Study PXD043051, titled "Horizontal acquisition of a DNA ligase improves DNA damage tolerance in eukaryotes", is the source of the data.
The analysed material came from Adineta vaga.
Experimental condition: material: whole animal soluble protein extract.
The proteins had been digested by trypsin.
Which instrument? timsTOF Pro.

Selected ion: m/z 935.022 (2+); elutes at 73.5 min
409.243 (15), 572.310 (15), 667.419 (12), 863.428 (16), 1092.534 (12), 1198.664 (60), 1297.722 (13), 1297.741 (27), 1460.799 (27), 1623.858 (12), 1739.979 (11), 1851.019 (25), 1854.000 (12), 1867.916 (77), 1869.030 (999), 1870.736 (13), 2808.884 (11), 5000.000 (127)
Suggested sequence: ERPVYAVVGNLVYYVK
Confidence in the match: 0.90
Lower-ranked matches: -
Elemental formula: C89H137N21O23
Observed mass: 1868.029 Da
Order taken from the database: R2-L11, V15-K16
Matched peaks: 409.243 y3, 572.310 y4, 1739.979 y15, 1198.664 b11, 1297.722 b12, 1460.799 b13, 1623.858 b14, 1869.030 prec